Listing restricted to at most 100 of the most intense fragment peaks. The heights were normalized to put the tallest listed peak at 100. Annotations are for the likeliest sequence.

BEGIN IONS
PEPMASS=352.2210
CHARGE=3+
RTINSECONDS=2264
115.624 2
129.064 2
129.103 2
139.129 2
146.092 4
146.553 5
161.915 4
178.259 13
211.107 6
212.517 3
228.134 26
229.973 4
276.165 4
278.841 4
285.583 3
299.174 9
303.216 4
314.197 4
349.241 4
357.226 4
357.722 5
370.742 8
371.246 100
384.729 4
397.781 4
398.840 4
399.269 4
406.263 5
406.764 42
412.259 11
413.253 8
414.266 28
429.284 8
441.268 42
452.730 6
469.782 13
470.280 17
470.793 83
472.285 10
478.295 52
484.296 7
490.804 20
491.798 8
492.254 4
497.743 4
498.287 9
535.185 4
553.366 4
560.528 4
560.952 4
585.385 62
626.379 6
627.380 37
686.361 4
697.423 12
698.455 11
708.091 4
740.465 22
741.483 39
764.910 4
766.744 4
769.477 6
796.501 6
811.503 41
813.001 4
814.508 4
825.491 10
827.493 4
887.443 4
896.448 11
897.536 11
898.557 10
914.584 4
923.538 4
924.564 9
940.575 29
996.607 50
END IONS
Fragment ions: c6++ at 371.246; c8++ at 470.793; c5 at 585.385; y8++ at 478.295; c7++ at 406.764; z7 at 811.503; c6 at 741.483; z5 at 627.380; c8 at 940.575; y7++ at 414.266; b2 at 228.134; z6 at 740.465; z8++ at 470.280; y8-NH3++ at 469.782; b4 at 412.259; z4+H at 472.285; b3 at 299.174; c4 at 429.284; z6++ at 370.742; y5-NH3 at 626.379; b2-NH3 at 211.107; b8 at 923.538; b5-NH3++ at 276.165; z5++ at 314.197
Top candidate: VQALRRAQL
Reliability: secure
Modified residues: none | Calculated mass: 1053.6407 Da | Share of listed intensity explained: 63% | Backbone bonds with an ion: 8 of 8 | Organism: Homo sapiens

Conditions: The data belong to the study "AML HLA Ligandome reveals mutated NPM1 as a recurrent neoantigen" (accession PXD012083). The sample was obtained from Homo sapiens. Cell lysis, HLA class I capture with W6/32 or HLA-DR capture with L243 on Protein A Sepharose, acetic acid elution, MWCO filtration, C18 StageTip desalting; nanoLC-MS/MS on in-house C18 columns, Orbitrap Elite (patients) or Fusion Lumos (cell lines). No enzymatic digestion preceded the measurement of these peptides. Fragmentation = EThcD.